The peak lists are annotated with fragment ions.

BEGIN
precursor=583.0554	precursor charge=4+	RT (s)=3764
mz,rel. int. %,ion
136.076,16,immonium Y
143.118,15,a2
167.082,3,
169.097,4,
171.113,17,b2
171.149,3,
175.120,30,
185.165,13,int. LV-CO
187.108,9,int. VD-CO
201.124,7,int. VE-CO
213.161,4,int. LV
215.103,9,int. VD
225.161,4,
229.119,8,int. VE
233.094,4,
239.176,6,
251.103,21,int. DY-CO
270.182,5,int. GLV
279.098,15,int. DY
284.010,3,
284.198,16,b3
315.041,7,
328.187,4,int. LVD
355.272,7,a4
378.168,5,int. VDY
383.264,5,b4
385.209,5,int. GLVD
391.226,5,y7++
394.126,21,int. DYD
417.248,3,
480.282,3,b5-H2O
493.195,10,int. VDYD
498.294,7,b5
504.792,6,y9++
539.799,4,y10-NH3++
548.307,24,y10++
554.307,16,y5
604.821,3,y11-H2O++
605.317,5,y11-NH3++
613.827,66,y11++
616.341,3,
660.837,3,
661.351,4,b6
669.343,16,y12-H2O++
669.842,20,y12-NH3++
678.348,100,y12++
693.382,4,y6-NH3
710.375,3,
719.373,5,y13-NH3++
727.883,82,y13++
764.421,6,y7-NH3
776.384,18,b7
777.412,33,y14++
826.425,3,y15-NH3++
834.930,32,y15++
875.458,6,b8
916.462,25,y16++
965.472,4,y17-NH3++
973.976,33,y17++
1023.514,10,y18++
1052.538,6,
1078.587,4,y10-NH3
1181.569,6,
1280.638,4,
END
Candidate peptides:
1) LGLVDYDVVEMSNLARQ[Deamidated]VLHG | 0.85
2) LGLVDYDVVEMSN[Deamidated]LARQVLHG | 0.10
The fragments leave the site open.
Modifications: deamidation on Q17 | Share of listed intensity explained: 89% | Backbone bonds with an ion: 13 of 20 | Protein match: Adenylyltransferase and sulfurtransferase MOCS3 (MOCS3, O95396) | Protein's organism: Homo sapiens | Residues the ladder does not order: L1-G2, N13-L14, A15-R16, Q17-G21

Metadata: Derived from Homo sapiens. Fragmentation used: HCD.